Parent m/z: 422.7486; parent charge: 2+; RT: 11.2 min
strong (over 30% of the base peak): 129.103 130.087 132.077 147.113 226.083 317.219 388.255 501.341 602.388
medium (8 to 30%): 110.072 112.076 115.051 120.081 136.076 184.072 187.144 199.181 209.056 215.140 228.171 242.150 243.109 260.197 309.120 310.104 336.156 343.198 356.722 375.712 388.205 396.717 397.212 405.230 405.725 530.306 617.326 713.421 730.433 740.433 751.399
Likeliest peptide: NQTIAGIK (confidence 99%)
Modified residues: none
Molecular formula: C36H65N11O12
Theoretical neutral mass: 843.4814 Da
Precursor mass error: +1.5 ppm
Bonds covered: 6 of 7
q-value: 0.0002
Protein match: Female gametocyte surface protein P47 (PFS47, Q8IDN0)
Position in protein: 324-331
Organism: Plasmodium falciparum
Measured neutral mass: 843.483 Da
Marked peaks: {"129.103": "y1-H2O", "130.087": "y1-NH3", "147.113": "y1", "187.144": "int. TI-CO", "215.140": "int. TI", "226.083": "b2-NH3", "242.150": "int. IAG", "243.109": "b2", "260.197": "y2", "317.219": "y3", "343.198": "int. QTI", "356.722": "y7-H2O 2+", "388.255": "y4", "501.341": "y5", "602.388": "y6", "713.421": "y7-NH3"}

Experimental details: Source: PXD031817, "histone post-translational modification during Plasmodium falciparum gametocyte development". Source organism: Plasmodium falciparum 3D7. The study characterizes histone post-translational modifications in Plasmodium falciparum gametocytes across development. Histones were extracted from early (day 4, stage II), middle (day 8, stage III-IV) and late (day 12, stage V) gametocytes and analysed by mass spectrometry. Saponin-released gametocytes lysed in Triton buffer; histones acid-extracted (0.25 M HCl), TCA-precipitated, separated by SDS-PAGE, three gel slices digested with trypsin, chymotrypsin or elastase; NanoAcquity nanoLC coupled to Q Exactive Plus Orbitrap MS/MS. Sample conditions: strain: 3D7; material: gametocytes; extract: acid-extracted histones, in-gel digest. Proteins were digested with trypsin. The data come from Q Exactive Plus.